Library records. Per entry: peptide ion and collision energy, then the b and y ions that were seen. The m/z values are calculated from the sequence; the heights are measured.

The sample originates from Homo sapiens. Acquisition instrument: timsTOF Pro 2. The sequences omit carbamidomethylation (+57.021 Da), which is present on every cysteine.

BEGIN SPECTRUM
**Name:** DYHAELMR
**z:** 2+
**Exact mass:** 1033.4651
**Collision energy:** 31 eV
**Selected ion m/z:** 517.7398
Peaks
moz:416.156; int:84; assignment:b3
moz:419.243; int:50; assignment:y3
moz:548.286; int:100; assignment:y4
moz:616.236; int:62; assignment:b5
moz:619.323; int:78; assignment:y5
moz:729.320; int:56; assignment:b6
moz:756.382; int:52; assignment:y6
END SPECTRUM

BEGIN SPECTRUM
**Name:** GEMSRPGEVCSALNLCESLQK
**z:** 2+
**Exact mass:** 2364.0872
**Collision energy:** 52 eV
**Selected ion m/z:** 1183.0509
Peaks
moz:388.255; int:34; assignment:y3
moz:475.287; int:100; assignment:y4
moz:604.330; int:30; assignment:y5
moz:764.361; int:55; assignment:y6
moz:844.362; int:53; assignment:b8
moz:991.488; int:40; assignment:y8
moz:1261.530; int:51; assignment:b12
END SPECTRUM

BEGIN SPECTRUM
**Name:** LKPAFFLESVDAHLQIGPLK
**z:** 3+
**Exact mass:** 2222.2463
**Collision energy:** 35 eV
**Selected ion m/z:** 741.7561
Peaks
moz:260.197; int:80; assignment:y2
moz:339.239; int:46; assignment:b3
moz:357.250; int:56; assignment:y3
moz:414.271; int:93; assignment:y4
moz:453.282; int:59; assignment:y8(2+)
moz:488.801; int:36; assignment:y9(2+)
moz:527.355; int:100; assignment:y5
moz:595.848; int:9; assignment:y11(2+)
moz:639.364; int:49; assignment:y12(2+)
moz:655.414; int:40; assignment:y6
moz:703.886; int:60; assignment:y13(2+)
moz:704.413; int:32; assignment:b6
moz:728.385; int:71; assignment:b13(2+)
moz:760.428; int:56; assignment:y14(2+)
moz:768.498; int:52; assignment:y7
moz:833.962; int:53; assignment:y15(2+)
moz:905.557; int:43; assignment:y8
moz:907.496; int:60; assignment:y16(2+)
moz:943.015; int:87; assignment:y17(2+)
moz:976.594; int:41; assignment:y9
moz:982.536; int:5; assignment:b18(2+)
moz:991.541; int:53; assignment:y18(2+)
moz:1091.621; int:34; assignment:y10
moz:1190.689; int:74; assignment:y11
moz:1247.667; int:32; assignment:b11
moz:1277.721; int:32; assignment:y12
moz:1406.764; int:22; assignment:y13
END SPECTRUM

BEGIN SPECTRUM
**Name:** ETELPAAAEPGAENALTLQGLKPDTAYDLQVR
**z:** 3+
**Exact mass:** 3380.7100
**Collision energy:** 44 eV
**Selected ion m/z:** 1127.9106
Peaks
moz:360.140; int:88; assignment:b3
moz:473.224; int:86; assignment:b4
moz:515.330; int:53; assignment:y4
moz:641.314; int:91; assignment:b6
moz:712.351; int:30; assignment:b7
moz:783.388; int:100; assignment:b8
moz:912.431; int:39; assignment:b9
moz:965.505; int:41; assignment:y8
moz:1177.585; int:50; assignment:y10
moz:1335.690; int:86; assignment:y25(2+)
moz:1371.209; int:90; assignment:y26(2+)
moz:1455.254; int:58; assignment:y28(2+)
END SPECTRUM

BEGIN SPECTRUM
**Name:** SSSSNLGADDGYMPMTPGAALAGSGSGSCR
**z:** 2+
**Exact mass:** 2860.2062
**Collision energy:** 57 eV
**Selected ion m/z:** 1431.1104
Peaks
moz:479.203; int:66; assignment:y4
moz:576.262; int:60; assignment:b6
moz:623.257; int:100; assignment:y6
moz:710.289; int:31; assignment:y7
moz:767.310; int:74; assignment:y8
moz:819.348; int:52; assignment:b9
moz:838.347; int:52; assignment:y9
moz:934.375; int:41; assignment:b10
moz:951.431; int:24; assignment:y10
moz:991.396; int:37; assignment:b11
moz:1022.468; int:50; assignment:y11
moz:1093.505; int:36; assignment:y12
moz:1154.460; int:6; assignment:b12
moz:1247.580; int:48; assignment:y14
moz:1285.500; int:29; assignment:b13
moz:1348.627; int:33; assignment:y15
moz:1513.593; int:31; assignment:b15
END SPECTRUM

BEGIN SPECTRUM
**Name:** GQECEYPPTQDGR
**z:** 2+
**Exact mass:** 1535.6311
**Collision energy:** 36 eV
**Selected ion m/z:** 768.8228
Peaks
moz:347.167; int:29; assignment:y3
moz:604.203; int:24; assignment:b5
moz:673.326; int:29; assignment:y6
moz:767.266; int:25; assignment:b6
moz:770.379; int:100; assignment:y7
moz:864.319; int:24; assignment:b7
moz:933.442; int:22; assignment:y8
moz:1062.420; int:25; assignment:b9
moz:1062.485; int:24; assignment:y9
END SPECTRUM

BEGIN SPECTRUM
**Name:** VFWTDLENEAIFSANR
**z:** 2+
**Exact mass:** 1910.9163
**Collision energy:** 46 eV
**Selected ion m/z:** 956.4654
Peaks
moz:433.223; int:100; assignment:b3
moz:447.231; int:85; assignment:y4
moz:594.299; int:54; assignment:y5
moz:649.298; int:71; assignment:b5
moz:707.383; int:54; assignment:y6
moz:778.421; int:59; assignment:y7
moz:1021.506; int:16; assignment:y9
moz:1150.549; int:72; assignment:y10
moz:1263.633; int:44; assignment:y11
END SPECTRUM

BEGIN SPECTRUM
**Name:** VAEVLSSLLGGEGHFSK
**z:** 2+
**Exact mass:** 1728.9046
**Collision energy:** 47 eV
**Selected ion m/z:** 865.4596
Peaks
moz:300.155; int:100; assignment:b3
moz:381.213; int:70; assignment:y3
moz:399.224; int:72; assignment:b4
moz:512.308; int:50; assignment:b5
moz:518.272; int:49; assignment:y4
moz:575.294; int:52; assignment:y5
moz:599.340; int:64; assignment:b6
moz:686.372; int:35; assignment:b7
moz:704.336; int:51; assignment:y6
moz:761.358; int:12; assignment:y7
moz:818.379; int:86; assignment:y8
moz:912.540; int:16; assignment:b9
moz:931.463; int:39; assignment:y9
moz:1044.547; int:58; assignment:y10
moz:1131.579; int:32; assignment:y11
moz:1218.611; int:52; assignment:y12
moz:1331.695; int:14; assignment:y13
moz:1430.764; int:15; assignment:y14
END SPECTRUM

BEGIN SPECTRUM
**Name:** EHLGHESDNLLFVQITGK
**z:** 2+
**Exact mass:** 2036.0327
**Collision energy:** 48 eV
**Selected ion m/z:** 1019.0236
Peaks
moz:267.109; int:70; assignment:b2
moz:305.182; int:83; assignment:y3
moz:380.193; int:78; assignment:b3
moz:418.266; int:99; assignment:y4
moz:437.214; int:42; assignment:b4
moz:546.325; int:78; assignment:y5
moz:703.316; int:100; assignment:b6
moz:792.461; int:48; assignment:y7
moz:1018.630; int:17; assignment:y9
moz:1019.418; int:67; assignment:b9
moz:1132.502; int:41; assignment:b10
moz:1132.672; int:42; assignment:y10
END SPECTRUM

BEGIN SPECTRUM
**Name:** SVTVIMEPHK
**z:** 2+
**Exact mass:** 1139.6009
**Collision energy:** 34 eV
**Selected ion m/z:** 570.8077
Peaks
moz:284.172; int:48; assignment:y2
moz:381.224; int:50; assignment:y3
moz:500.308; int:44; assignment:b5
moz:510.267; int:35; assignment:y4
moz:641.308; int:55; assignment:y5
moz:754.392; int:100; assignment:y6
moz:853.460; int:35; assignment:y7
moz:954.508; int:18; assignment:y8
END SPECTRUM

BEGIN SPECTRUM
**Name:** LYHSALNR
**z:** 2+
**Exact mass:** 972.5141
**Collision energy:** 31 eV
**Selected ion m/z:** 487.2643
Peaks
moz:473.283; int:100; assignment:y4
moz:560.315; int:82; assignment:y5
moz:572.283; int:49; assignment:b5
moz:697.374; int:91; assignment:y6
moz:860.437; int:96; assignment:y7
END SPECTRUM

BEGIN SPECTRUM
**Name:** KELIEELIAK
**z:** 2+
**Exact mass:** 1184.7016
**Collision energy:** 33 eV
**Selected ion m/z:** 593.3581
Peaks
moz:371.229; int:76; assignment:b3
moz:444.318; int:19; assignment:y4
moz:484.313; int:25; assignment:b4
moz:573.361; int:42; assignment:y5
moz:613.356; int:15; assignment:b5
moz:702.403; int:100; assignment:y6
moz:742.398; int:40; assignment:b6
moz:815.487; int:3; assignment:y7
moz:855.482; int:49; assignment:b7
moz:928.571; int:17; assignment:y8
moz:968.566; int:22; assignment:b8
moz:1057.614; int:80; assignment:y9
END SPECTRUM

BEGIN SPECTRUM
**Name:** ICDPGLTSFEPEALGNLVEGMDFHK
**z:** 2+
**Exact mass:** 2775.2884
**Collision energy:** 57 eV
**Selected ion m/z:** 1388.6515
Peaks
moz:656.307; int:74; assignment:b6
moz:734.329; int:53; assignment:y6
moz:757.355; int:32; assignment:b7
moz:863.372; int:89; assignment:y7
moz:962.440; int:40; assignment:y8
moz:991.455; int:100; assignment:b9
moz:1075.524; int:16; assignment:y9
moz:1359.673; int:47; assignment:y12
END SPECTRUM

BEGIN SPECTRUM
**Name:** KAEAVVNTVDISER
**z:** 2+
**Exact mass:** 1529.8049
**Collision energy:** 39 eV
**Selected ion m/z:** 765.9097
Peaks
moz:175.119; int:78; assignment:y1
moz:329.182; int:82; assignment:b3
moz:391.194; int:42; assignment:y3
moz:400.219; int:56; assignment:b4
moz:499.287; int:69; assignment:b5
moz:504.278; int:55; assignment:y4
moz:598.356; int:42; assignment:b6
moz:619.305; int:30; assignment:y5
moz:718.373; int:13; assignment:y6
moz:813.446; int:29; assignment:b8
moz:819.421; int:23; assignment:y7
moz:912.515; int:30; assignment:b9
moz:933.464; int:100; assignment:y8
moz:1027.542; int:10; assignment:b10
moz:1032.532; int:79; assignment:y9
moz:1131.600; int:67; assignment:y10
moz:1140.626; int:29; assignment:b11
moz:1202.638; int:35; assignment:y11
moz:1331.680; int:46; assignment:y12
moz:1402.717; int:33; assignment:y13
END SPECTRUM